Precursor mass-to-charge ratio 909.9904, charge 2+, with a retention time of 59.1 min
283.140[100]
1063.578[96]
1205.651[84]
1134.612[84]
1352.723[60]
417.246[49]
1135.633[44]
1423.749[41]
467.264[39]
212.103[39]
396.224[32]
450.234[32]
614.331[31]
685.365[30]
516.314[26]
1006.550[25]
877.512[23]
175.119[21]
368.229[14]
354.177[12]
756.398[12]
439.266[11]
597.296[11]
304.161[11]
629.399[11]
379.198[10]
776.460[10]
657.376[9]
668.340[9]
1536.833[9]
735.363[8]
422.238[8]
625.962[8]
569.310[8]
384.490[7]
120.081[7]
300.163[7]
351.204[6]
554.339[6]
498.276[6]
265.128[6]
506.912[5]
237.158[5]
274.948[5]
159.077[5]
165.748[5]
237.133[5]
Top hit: PNALAFAAGETFLVLER
Match confidence: very strong, 98%
Alternative assignments: none found
Modifications: none
Formula: C84H131N21O24
Monoisotopic mass: 1817.9676 Da
Precursor mass error: -0.7 ppm
Share of listed intensity explained: 86%
Cleavages seen: 15 of 16
Taxon: Homo sapiens
Measured neutral mass: 1817.966 Da
Assigned peaks:
- b3, 283.140
- y9, 1063.578
- y11, 1205.651
- y10, 1134.612
- y12, 1352.723
- y3, 417.246
- y13, 1423.749
- b5, 467.264
- b2, 212.103
- b4, 396.224
- b5-NH3, 450.234
- b6, 614.331
- b7, 685.365
- y4, 516.314
- y8, 1006.550
- y7, 877.512
- y1, 175.119
- a4, 368.229
- b8, 756.398
- a5, 439.266
- b6-NH3, 597.296
- y2, 304.161
- y5, 629.399
- b4-NH3, 379.198
- y6, 776.460
- a7, 657.376
- b7-NH3, 668.340
- y14, 1536.833
- imm F, 120.081
- b3-H2O, 265.128

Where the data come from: The sample was sourced from Homo sapiens. Fragmentation | HCD.